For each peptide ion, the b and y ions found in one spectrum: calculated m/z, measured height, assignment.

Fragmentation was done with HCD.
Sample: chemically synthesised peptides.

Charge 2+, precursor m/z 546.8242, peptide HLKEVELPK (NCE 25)
147.113=9 y_1
244.166=93 y_2
251.150=100 b_2
357.250=21 y_3
368.703=1 b_6++
379.245=6 b_3
425.245=5 b_7++
473.771=16 b_8++
478.295=17 y_8++
486.292=4 y_4
508.288=4 b_4
585.361=9 y_5
607.356=6 b_5
714.403=17 y_6
736.399=20 b_6
842.498=94 y_7
849.483=66 b_7
955.582=24 y_8

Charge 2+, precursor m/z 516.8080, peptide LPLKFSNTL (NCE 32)
132.102=34 y_1
211.144=39 b_2
233.150=32 y_2
324.228=5 b_3
451.261=38 b_8++
452.323=7 b_4
460.266=100 y_8++
581.293=8 y_5
599.392=4 b_5
686.424=5 b_6
709.388=42 y_6
800.466=18 b_7
822.472=58 y_7
901.514=26 b_8
919.525=53 y_8

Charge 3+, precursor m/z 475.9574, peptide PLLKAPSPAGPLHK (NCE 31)
147.113=21 y_1
211.144=50 b_2
247.658=5 y_4++
262.184=2 b_5++
276.169=6 y_5++
284.172=24 y_2
310.710=13 b_6++
311.687=1 y_6++
324.228=16 b_3
354.226=31 b_7++
360.214=100 y_7++
397.256=2 y_3
402.753=22 b_8++
403.730=3 y_8++
438.271=13 b_9++
452.256=15 y_9++
452.323=13 b_4
466.782=10 b_10++
487.775=11 y_10++
494.309=14 y_4
515.308=5 b_11++
523.360=21 b_5
551.330=58 y_5
551.822=19 y_11++
571.850=4 b_12++
608.364=36 y_12++
620.413=3 b_6
622.367=44 y_6
640.380=5 b_13++
664.906=23 y_13++
707.445=30 b_7
719.420=62 y_7
806.452=11 y_8
875.535=2 b_9
903.505=32 y_9
932.556=6 b_10
974.542=17 y_10
1102.637=2 y_11
1142.693=2 b_12

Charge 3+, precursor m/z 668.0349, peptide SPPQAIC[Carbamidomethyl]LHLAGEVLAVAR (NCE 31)
175.119=10 y_1
185.092=22 b_2
246.156=3 y_2
282.145=2 b_3
345.224=2 y_3
416.262=3 y_4
443.261=4 y_9++
481.241=2 b_5
529.346=6 y_5
568.333=8 y_11++
628.414=4 y_6
704.890=9 y_13++
757.457=2 y_7
761.432=10 y_14++
796.951=16 y_15++
814.478=20 y_8
860.980=8 y_16++
885.515=34 y_9
909.506=100 y_17++
998.599=18 y_10
1135.658=14 y_11
1248.742=5 y_12
1408.773=7 y_13

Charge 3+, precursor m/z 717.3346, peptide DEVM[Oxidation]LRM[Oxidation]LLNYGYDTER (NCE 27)
175.119=7 y_1
245.077=38 b_2
304.162=2 y_2
342.153=1 y_5++
344.145=12 b_3
380.687=3 b_6++
405.209=16 y_3
452.196=7 y_7++
454.204=34 b_7++
491.181=10 b_4
509.217=3 y_8++
510.746=20 b_8++
520.236=23 y_4
565.759=1 y_9++
567.288=9 b_9++
604.265=1 b_5
624.310=12 b_10++
683.299=25 y_5
695.819=1 y_11++
705.841=16 b_11++
734.352=3 b_12++
740.321=100 y_6
760.366=6 b_6
773.870=11 y_12++
830.412=14 y_13++
903.384=47 y_7
903.929=24 y_14++
907.401=16 b_7
953.464=12 y_15++
1017.427=72 y_8
1020.485=27 b_8
1130.511=8 y_9
1133.569=14 b_9
1243.595=1 y_10
1247.612=11 b_10
1467.697=1 b_12

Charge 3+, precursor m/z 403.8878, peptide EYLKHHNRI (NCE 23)
270.156=73 y_4++
338.686=43 y_5++
402.246=33 y_3
402.733=60 y_6++
459.275=100 y_7++
539.305=27 y_4
539.781=30 b_8++
540.807=30 y_8++
676.364=18 y_5

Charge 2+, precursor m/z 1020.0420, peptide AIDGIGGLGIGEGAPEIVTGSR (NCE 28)
175.119=6 y_1
185.128=5 b_2
300.155=4 b_3
319.172=14 y_3
357.177=44 b_4
420.220=28 y_4
470.261=11 b_5
519.289=22 y_5
527.282=8 b_6
584.304=27 b_7
632.373=8 y_6
697.388=17 b_8
754.409=27 b_9
785.415=6 y_17++
858.468=65 y_8
867.493=16 b_10
870.468=4 y_19++
927.981=4 y_20++
929.505=10 y_9
986.527=45 y_10
1053.557=5 b_12
1110.579=3 b_13
1115.569=14 y_11
1172.591=100 y_12
1181.616=9 b_14
1285.675=20 y_13
1342.696=69 y_14
1455.780=10 y_15
1512.802=15 y_16
1569.823=37 y_17

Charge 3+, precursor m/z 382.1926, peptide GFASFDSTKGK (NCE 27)
147.113=4 y_1
204.134=13 y_2
205.097=46 b_2
217.142=1 y_4++
260.658=4 y_5++
276.134=6 b_3
318.172=4 y_6++
332.229=10 y_3
391.706=60 y_7++
433.277=11 y_4
435.222=76 y_8++
470.740=66 y_9++
520.309=47 y_5
635.336=100 y_6
782.404=45 y_7
869.436=13 y_8

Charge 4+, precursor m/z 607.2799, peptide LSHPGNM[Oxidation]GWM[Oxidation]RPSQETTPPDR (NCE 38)
175.119=56 y_1
194.103=1 y_3++
201.123=3 b_2
242.629=38 y_4++
290.146=4 y_2
338.182=33 b_3
387.199=46 y_3
484.251=100 y_4
585.299=23 y_5
606.299=11 b_6
642.321=5 y_11++
648.289=2 b_17+++
686.347=14 y_6
698.816=2 b_12++
715.838=6 y_12++
742.332=4 b_13++
753.335=4 b_7
806.361=7 b_14++
808.878=2 y_13++
810.356=7 b_8
815.389=6 y_7
870.883=3 b_15++
1127.533=4 y_10